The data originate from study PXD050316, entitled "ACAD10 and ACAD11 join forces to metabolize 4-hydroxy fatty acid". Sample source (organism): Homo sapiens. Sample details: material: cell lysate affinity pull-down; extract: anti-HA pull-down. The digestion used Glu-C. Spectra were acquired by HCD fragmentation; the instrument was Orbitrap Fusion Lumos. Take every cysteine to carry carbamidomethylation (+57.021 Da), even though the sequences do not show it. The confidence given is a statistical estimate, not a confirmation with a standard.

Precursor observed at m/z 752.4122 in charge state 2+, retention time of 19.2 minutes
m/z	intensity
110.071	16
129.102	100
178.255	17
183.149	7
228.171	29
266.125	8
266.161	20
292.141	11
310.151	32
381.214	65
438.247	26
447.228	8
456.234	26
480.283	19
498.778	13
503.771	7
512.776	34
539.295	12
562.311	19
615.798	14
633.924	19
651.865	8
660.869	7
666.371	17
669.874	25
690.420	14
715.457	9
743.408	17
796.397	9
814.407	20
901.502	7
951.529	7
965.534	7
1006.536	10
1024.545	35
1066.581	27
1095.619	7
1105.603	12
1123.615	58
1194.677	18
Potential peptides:
- ATHKTSTSPIVKSF	high, 99%
Mods: none
Chemical formula: C67H110N18O21
Precursor error: +0.4 ppm
Explained intensity: 74%
Cleavages seen: 9 of 13
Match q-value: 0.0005
Neutral mass: 1502.810 Da
Specificity: one end was not made by the enzyme
Order not fixed by the main ion series: A1-T2, S6-S8, K12-S13
Peak assignments: y_3+ +KSF = 381.214, y_4+ +V = 480.283, y_6+ +PI = 690.420, y_9+ +STS = 965.534, y_10+ +T = 1066.581, y_11+ +K = 1194.677, y_12++ +H = 666.371, b_3+ +ATH = 310.151, b_4+ +K = 438.247, b_5+ +T = 539.295, b_8+ +STS = 814.407, b_9++ +P = 456.234, b_10+ +I = 1024.545, b_10++ = 512.776, b_11+ +V = 1123.615, b_11++ = 562.311, b_13++ +KS = 669.874, b_3-H2O+ = 292.141, b_8-H2O+ = 796.397, b_9-H2O++ = 447.228, b_10-H2O+ = 1006.536, b_10-H2O++ = 503.771, b_11-H2O+ = 1105.603, b_13-H2O++ = 660.869, a_11+ = 1095.619, precursor-H2O++ = 743.408, internal VK = 228.171, internal HK = 266.161, imm. H = 110.071